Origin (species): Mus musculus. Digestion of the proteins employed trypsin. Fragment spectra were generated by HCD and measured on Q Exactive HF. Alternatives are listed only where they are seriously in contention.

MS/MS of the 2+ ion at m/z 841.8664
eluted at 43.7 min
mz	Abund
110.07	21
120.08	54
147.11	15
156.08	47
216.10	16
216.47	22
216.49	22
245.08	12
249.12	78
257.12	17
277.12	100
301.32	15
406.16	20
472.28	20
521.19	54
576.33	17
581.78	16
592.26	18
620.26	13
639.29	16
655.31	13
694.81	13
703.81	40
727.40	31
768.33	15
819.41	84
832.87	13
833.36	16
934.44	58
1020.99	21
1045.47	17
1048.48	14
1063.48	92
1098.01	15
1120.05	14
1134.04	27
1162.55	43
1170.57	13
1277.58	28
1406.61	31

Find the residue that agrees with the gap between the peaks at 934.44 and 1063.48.
The gap equals 129.04 and corresponds to glutamate (E), which has a residue mass of 129.04.

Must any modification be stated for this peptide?
No, none to report.

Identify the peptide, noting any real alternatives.
FEEDVEDGGERWSK, 99%

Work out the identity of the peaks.
F immonium 120.08
y_1+ 147.11
int. ED 245.08
a_2+ 249.12
b_2+ 277.12
b_3+ 406.16
b_4+ 521.19
y_4+ 576.33
y_10++ 581.78
a_5+ 592.26
b_5+ 620.26
y_11++ 639.29
y_12-H2O++ 694.81
y_12++ 703.81
y_13++ 768.33
y_7+ 819.41
precursor-H2O++ 832.87
precursor-NH3++ 833.36
y_8+ 934.44
y_9-H2O+ 1045.47
y_9+ 1063.48
y_10+ 1162.55
y_11+ 1277.58
y_12+ 1406.61

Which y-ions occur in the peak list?
y1, y4, y7, y8, y9, y10, y11, y12 and y13.

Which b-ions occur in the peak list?
b2, b3, b4 and b5.

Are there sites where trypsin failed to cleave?
1, located after R11.

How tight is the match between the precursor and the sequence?
With a calculated m/z of 841.8683, the error comes to -2.2 ppm.